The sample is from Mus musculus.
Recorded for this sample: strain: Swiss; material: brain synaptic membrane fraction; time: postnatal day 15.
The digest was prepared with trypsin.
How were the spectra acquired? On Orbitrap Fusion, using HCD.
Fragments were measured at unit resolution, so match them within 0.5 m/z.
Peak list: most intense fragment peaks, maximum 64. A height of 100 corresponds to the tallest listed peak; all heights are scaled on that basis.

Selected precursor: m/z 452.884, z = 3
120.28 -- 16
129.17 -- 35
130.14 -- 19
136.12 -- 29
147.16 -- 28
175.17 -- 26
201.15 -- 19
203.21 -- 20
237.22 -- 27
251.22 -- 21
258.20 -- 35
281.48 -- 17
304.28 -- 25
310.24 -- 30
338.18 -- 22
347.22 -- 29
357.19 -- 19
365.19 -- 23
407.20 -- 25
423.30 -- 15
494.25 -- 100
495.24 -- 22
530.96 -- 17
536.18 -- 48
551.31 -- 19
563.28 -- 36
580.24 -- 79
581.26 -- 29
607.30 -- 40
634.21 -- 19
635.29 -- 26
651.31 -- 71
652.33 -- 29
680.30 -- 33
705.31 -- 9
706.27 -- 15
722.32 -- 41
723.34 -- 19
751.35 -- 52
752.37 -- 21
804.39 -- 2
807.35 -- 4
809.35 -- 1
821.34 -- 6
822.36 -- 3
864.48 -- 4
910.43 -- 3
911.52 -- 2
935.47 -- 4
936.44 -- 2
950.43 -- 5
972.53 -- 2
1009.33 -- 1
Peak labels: 136.12 (Imm-Y), 175.17 (y_1), 251.22 (a_2), 338.18 (y_2), 407.20 (b_3), 530.96 (y_9-H2O++), 536.18 (b_4), 563.28 (y_4-NH3), 580.24 (y_4), 581.26 (y_4 isotope), 635.29 (b_5), 651.31 (y_5), 652.33 (y_5 isotope), 705.31 (y_6-NH3), 706.27 (b_6), 722.32 (y_6), 723.34 (y_6 isotope), 804.39 (y_7-NH3), 821.34 (y_7), 822.36 (y_7 isotope), 950.43 (y_8)
Candidate: FMQEVAAQNYR
ID confidence: near certain
Close rivals: n/a
Modified residues: none; Chemical formula: C59H89N17O18S; Monoisotopic mass: 1355.6292 Da; Matched intensity: 45%; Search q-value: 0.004; Protein: WD repeat-containing protein 81 (Wdr81, Q5ND34); Measured neutral mass: 1355.630 Da